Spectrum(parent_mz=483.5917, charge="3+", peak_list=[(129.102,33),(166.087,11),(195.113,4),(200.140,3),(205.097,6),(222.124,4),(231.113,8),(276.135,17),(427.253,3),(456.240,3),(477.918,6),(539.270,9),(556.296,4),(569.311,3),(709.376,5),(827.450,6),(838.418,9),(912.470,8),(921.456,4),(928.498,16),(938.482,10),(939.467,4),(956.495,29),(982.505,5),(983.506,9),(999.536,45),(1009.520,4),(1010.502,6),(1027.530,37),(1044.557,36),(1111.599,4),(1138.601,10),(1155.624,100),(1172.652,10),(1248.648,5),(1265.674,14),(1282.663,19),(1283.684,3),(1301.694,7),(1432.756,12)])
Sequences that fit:
  RNRELGETAKQF (99%)
Mods: none | Formula: C61H101N21O20 | Theoretical neutral mass: 1447.7532 Da | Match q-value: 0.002 | Observed mass: 1447.753 Da | Specificity: one end was not made by the enzyme | Order taken from the database: R1-R3, L5-T8
Labelled peaks: 1155.62 b10, 999.54 a9, 1027.53 b9, 956.50 b8, 276.14 y2-H2O, 928.50 a8, 1265.67 b11-H2O, 166.09 y1, 938.48 b8-H2O, 1138.60 b10-NH3, 838.42 b7-NH3, 539.27 b4-NH3, 1010.50 b9-NH3, 477.92 precursor-NH3^3, 709.38 b6-NH3, 556.30 b4, 939.47 b8-NH3, 1009.52 b9-H2O, 1283.68 b11, 200.14 int AK, 427.25 b3, 569.31 b10-H2O^2

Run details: Sample from Caenorhabditis elegans. Sample conditions: strain: syp-4::ha(ie29); gfp::cosa-1(meIs8); genotype: HA-tagged SYP-4, GFP-tagged COSA-1; material: meiotic nuclei from germline; time: young adult (48 hours after L1); medium: peptone-enriched nematode growth medium with E. coli OP50; treatment: bait: anti-HA antibody (SYP-4::HA); extract: anti-HA immunoprecipitation, in-gel digestion. The proteins had been digested by chymotrypsin.